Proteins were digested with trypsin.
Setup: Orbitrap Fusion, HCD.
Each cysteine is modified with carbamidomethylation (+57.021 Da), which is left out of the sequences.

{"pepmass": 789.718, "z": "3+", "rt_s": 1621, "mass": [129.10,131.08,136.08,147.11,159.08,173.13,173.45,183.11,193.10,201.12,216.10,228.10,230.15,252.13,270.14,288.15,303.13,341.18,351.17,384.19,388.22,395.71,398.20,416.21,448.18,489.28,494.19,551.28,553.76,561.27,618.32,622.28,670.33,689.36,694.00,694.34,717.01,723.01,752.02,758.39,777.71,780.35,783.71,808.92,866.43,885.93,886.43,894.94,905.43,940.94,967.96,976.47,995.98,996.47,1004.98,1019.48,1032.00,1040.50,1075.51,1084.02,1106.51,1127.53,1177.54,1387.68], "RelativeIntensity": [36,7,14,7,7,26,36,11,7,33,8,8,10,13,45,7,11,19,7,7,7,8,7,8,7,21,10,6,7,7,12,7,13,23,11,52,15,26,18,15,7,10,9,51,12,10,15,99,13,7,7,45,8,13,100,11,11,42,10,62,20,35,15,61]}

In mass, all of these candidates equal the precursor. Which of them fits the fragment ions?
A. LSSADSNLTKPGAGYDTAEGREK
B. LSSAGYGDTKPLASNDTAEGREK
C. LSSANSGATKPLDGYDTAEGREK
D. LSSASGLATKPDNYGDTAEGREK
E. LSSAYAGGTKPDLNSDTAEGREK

Best fit: B
Matched b and y ions per candidate: 12 for A, 24 for B, 12 for C, 12 for D and 14 for E.

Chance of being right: 99%
Peaks accounted for:
* 129.10 = y1-H2O
* 131.08 = int SA-CO
* 136.08 = imm Y
* 147.11 = y1
* 159.08 = int SA
* 173.13 = a2
* 183.11 = b2-H2O
* 201.12 = b2
* 216.10 = int SAG
* 230.15 = int TK
* 270.14 = b3-H2O
* 288.15 = b3
* 303.13 = int SSAG
* 341.18 = b4-H2O
* 388.22 = a5
* 395.71 = y7^2+
* 398.20 = b5-H2O
* 416.21 = b5
* 489.28 = y4
* 553.76 = y10^2+
* 561.27 = b6-H2O
* 618.32 = y5
* 689.36 = y6
* 694.00 = y20^3+
* 694.34 = y13^2+
* 723.01 = y21^3+
* 752.02 = y22^3+
* 758.39 = y14^2+
* 783.71 = precursor-H2O^3+
* 808.92 = y15^2+
* 866.43 = y16^2+
* 885.93 = y17-H2O^2+
* 886.43 = y17-NH3^2+
* 894.94 = y17^2+
* 905.43 = y8
* 967.96 = y18-NH3^2+
* 976.47 = y18^2+
* 995.98 = y19-H2O^2+
* 996.47 = y19-NH3^2+
* 1004.98 = y19^2+
* 1019.48 = y9
* 1032.00 = y20-NH3^2+
* 1040.50 = y20^2+
* 1075.51 = y21-NH3^2+
* 1084.02 = y21^2+
* 1106.51 = y10
* 1127.53 = y22^2+
* 1177.54 = y11
* 1387.68 = y13